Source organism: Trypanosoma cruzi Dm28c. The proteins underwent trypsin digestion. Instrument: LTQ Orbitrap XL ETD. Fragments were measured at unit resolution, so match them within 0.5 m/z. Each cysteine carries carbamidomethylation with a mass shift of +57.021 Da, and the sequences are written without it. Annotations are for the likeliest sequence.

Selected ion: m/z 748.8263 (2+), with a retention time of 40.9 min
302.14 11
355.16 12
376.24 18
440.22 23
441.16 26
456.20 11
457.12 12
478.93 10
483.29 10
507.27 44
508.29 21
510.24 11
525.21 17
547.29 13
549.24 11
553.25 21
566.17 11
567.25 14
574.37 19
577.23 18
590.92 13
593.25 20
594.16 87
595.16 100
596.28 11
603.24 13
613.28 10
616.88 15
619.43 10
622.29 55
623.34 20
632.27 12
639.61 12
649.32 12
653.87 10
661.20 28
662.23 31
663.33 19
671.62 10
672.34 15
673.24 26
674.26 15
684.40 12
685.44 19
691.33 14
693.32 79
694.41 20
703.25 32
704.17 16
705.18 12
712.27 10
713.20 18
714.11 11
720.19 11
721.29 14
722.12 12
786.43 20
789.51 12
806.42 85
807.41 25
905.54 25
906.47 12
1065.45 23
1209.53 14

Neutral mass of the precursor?
It is 1495.638 Da, since (m/z − 1.00728) × 2 gives that value.

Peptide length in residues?
The peptide is 14 residues long.

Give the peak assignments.
y3 +SNR at 376.24; y4 +M at 507.27; y5 +D at 622.29; y6 +A at 693.32; y7 +L at 806.42; y8 +V at 905.54; y9 +C at 1065.45; y11 +GS at 1209.53; b7 at 691.33; b7-H2O at 673.24; b8-H2O at 786.43; y5 isotope at 623.34; y6 isotope at 694.41; y7 isotope at 807.41; y8 isotope at 906.47

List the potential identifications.
TADGSCVLADMSNR (99%)

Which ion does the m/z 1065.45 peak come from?
The ion y9 gives the peak at m/z 1065.45; it corresponds to the last 9 residues (CVLADMSNR), charge 1+.